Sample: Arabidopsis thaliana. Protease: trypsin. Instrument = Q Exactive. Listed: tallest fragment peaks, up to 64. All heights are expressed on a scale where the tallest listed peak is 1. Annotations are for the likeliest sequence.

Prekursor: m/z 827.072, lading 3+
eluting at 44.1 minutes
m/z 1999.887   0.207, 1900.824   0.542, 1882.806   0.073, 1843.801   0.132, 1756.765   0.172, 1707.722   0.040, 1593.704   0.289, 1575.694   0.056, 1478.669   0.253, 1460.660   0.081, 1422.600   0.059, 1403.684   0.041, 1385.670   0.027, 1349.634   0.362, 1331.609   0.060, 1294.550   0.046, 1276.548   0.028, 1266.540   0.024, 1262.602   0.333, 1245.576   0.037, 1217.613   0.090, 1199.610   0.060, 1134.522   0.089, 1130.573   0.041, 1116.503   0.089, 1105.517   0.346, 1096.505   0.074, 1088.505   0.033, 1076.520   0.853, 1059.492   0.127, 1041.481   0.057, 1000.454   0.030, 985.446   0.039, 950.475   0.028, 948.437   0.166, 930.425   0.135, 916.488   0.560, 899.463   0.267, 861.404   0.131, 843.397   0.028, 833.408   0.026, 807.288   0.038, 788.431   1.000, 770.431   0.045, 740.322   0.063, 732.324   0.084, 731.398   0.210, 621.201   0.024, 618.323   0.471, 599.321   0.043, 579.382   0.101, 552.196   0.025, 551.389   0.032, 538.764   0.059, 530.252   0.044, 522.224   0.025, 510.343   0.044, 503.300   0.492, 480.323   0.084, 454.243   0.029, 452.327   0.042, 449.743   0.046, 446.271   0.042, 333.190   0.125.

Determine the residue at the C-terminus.
Residue: arginine (R).

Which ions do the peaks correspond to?
333.190 = y3; 446.271 = y4; 449.743 = y9-H2O^2; 452.327 = a5; 480.323 = b5; 503.300 = y5; 530.252 = y10-NH3^2; 538.764 = y10^2; 579.382 = b6; 618.323 = y6; 788.431 = y8; 899.463 = y9-NH3; 916.488 = y9; 1000.454 = y18^2; 1059.492 = y10-NH3; 1076.520 = y10; 1096.505 = y20-H2O^2; 1105.517 = y20^2; 1130.573 = b11; 1199.610 = b12-H2O; 1217.613 = b12; 1245.576 = y11-NH3; 1262.602 = y11; 1331.609 = y12-H2O; 1349.634 = y12; 1385.670 = b13-H2O; 1403.684 = b13; 1460.660 = y13-H2O; 1478.669 = y13; 1575.694 = y14-H2O; 1593.704 = y14; 1756.765 = y15; 1843.801 = y16; 1882.806 = y17-H2O; 1900.824 = y17; 1999.887 = y18

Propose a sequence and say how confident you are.
- GLVPLVGSYDESWC(cam)QGLDGLASR (prob. 0.99)

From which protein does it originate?
Fructose-bisphosphate aldolase 1, chloroplastic (FBA1, Q9SJU4), residues 151 to 173; number of other genes with the same peptide: 1.